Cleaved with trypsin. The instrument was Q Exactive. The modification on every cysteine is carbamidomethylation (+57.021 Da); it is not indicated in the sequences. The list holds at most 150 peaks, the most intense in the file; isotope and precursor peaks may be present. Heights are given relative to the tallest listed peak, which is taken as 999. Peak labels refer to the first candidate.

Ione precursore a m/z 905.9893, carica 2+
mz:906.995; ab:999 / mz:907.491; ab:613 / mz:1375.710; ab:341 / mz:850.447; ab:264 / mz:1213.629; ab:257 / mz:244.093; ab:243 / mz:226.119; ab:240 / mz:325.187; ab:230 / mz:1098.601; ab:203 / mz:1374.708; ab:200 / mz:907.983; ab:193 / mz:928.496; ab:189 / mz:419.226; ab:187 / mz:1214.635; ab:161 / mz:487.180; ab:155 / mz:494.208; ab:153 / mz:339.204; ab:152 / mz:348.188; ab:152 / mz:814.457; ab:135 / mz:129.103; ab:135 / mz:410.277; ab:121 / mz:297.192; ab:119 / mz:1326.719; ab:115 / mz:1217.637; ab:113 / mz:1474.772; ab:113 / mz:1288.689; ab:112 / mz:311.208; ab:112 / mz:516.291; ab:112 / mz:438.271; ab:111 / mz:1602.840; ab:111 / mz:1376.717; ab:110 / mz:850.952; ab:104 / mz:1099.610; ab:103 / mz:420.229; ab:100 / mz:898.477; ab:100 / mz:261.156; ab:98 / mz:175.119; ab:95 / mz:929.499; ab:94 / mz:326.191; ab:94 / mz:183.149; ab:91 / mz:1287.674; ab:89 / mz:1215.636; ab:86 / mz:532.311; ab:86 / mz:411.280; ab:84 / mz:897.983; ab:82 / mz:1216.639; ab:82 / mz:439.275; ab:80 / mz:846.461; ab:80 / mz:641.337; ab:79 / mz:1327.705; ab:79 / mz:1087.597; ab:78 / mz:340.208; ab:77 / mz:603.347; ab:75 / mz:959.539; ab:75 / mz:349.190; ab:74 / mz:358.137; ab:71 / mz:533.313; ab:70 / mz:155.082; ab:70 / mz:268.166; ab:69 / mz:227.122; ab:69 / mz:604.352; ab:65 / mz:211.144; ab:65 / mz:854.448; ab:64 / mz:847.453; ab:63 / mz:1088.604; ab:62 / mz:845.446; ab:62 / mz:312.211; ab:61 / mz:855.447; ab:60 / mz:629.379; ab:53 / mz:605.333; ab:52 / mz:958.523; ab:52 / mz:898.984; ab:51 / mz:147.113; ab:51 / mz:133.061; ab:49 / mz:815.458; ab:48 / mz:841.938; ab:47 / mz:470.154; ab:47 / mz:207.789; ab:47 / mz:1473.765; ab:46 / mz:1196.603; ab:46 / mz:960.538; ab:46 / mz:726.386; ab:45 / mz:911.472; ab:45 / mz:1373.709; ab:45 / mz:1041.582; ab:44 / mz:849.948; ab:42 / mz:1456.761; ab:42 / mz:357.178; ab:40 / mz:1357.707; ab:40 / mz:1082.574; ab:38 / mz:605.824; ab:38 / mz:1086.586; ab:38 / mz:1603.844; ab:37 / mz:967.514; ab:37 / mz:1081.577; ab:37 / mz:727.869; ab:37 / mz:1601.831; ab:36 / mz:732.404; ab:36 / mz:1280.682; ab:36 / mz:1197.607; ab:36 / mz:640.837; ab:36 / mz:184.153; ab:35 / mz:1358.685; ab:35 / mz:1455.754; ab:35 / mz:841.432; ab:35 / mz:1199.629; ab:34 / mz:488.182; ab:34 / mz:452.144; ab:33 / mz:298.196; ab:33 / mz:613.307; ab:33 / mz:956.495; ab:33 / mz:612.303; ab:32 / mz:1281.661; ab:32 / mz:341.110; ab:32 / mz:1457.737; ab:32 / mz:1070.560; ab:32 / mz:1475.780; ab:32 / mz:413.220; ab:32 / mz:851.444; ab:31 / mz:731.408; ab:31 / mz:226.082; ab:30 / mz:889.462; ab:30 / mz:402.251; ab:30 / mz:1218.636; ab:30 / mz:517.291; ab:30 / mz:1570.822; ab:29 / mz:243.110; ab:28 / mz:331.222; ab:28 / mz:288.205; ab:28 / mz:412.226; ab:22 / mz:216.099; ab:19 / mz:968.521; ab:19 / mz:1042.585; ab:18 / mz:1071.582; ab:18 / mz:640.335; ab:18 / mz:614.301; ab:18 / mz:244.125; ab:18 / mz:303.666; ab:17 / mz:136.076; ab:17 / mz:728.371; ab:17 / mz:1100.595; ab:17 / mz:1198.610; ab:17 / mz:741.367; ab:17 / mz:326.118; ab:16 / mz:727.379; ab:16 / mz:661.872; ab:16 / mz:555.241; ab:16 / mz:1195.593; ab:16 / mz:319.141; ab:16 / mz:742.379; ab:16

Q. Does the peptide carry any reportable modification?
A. Modifications to report: none.

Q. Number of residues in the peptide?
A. 18 residues.

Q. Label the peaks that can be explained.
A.
ion	m/z
y(1)	147.113
y(2)	261.156
y(3)	348.188
y(4)	419.226
y(5)	532.311
y(6)	603.347
y(7)	731.408
y(8)	845.446
y(10)	1086.586
y(13)	1373.709
b(2)	211.144
b(3)	268.166
b(4)	339.204
b(5)	438.271
y(1)-18	129.103
y(14)-17	1455.754
a(2)	183.149
a(4)	311.208
a(5)	410.277
internal PGA	226.119
internal PGAV	325.187
internal PGA+i	227.122
internal PGAV+i	326.191
b(4)+i	340.208
y(3)+i	349.190
y(4)+i	420.229
y(14)-17+i	1456.761

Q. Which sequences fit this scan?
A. LPGAVSAEQLNQALASNK
Reliability: firm, 99%